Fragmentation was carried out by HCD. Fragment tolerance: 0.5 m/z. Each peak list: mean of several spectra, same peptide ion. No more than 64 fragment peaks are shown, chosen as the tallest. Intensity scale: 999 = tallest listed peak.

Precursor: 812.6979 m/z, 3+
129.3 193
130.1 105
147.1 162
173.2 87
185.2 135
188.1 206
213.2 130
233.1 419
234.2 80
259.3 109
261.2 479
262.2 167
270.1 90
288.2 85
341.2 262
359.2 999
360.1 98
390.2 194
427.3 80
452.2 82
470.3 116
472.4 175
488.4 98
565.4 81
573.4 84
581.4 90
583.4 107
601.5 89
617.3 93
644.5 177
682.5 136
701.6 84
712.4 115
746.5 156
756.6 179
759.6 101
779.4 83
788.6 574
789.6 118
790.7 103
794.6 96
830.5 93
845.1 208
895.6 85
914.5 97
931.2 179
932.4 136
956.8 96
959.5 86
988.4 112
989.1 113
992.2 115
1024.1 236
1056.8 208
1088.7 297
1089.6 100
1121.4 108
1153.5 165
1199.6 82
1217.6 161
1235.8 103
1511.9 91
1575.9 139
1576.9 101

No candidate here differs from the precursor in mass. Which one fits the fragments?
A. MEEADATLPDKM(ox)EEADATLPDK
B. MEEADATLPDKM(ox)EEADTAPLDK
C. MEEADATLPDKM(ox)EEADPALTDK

The answer is A.

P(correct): 0.99
Peak assignments: 147.1 [y1+]; 359.2 [y3+]; 472.4 [y4+]; 573.4 [y5+]; 644.5 [y6+]; 759.6 [y7+]; 830.5 [y8+]; 959.5 [y9+]; 1235.8 [y11+]; 682.5 [y12++]; 1575.9 [y14+]; 788.6 [y14++]; 845.1 [y15++]; 895.6 [y16++]; 931.2 [y17++]; 988.4 [y18++]; 1024.1 [y19++]; 1153.5 [y21++]; 261.2 [b2+]; 390.2 [b3+]; 601.5 [b11++]; 341.2 [y3-H2O+]; 233.1 [a2+]; 1088.7 [y10+ or y20++]; 360.1 [y3+ isotope]; 1576.9 [y14+ isotope]